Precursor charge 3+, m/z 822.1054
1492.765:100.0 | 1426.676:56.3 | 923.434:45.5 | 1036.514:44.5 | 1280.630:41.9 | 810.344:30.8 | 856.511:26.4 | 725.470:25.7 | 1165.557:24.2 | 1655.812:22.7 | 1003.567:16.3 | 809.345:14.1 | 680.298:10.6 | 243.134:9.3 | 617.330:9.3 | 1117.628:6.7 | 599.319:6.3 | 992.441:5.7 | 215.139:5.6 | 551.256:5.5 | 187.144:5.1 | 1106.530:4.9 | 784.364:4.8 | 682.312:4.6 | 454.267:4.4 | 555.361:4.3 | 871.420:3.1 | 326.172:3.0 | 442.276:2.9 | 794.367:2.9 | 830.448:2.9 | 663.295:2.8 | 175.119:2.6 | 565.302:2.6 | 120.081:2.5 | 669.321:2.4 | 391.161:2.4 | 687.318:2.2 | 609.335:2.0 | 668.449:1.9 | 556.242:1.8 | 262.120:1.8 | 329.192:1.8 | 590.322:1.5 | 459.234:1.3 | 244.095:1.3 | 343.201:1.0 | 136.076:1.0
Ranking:
1. IEIPLDKYPDYNFMGIIIGPR (99%)
Molecular formula: C116H178N26O31S
Share of listed intensity explained: 42%
Bond coverage: 12 of 20
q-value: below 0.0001
Protein: Branchpoint-bridging protein (BN1205_099960, B6K9F2)
Protein's organism: Toxoplasma gondii
Identified fragments:
y1+ 175.119
y3+ 329.192
y4+ 442.276
y5+ 555.361
y6+ 668.449
y7+ 725.470
y8+ 856.511
y9+ 1003.567
y10+ 1117.628
y13+ 1492.765
y14+ 1655.812
b2+ 243.134
a2+ 215.139
PLD internal 326.172
PLDK internal 454.267
PLDKY internal 617.330
imm(F) 120.081
imm(Y) 136.076

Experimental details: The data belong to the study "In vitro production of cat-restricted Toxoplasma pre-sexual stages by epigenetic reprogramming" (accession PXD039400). Species in the dataset: Homo sapiens and Toxoplasma gondii RH. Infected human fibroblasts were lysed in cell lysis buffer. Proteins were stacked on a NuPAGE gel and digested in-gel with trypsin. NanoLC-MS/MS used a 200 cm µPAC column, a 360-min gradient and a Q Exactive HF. Sample conditions: strain: RH AP2XII-1 mAID / AP2XI-2 mAID; material: infected human foreskin fibroblast cells; genotype: AP2XII-1 and AP2XI-2 conditional double knockdown (auxin-inducible degron); treatment: indole-3-acetic acid (AP2 depletion); time: 48 h; medium: DMEM with 10% fetal bovine serum. The peptides come from proteins digested with trypsin. The peptides were measured on Q Exactive HF.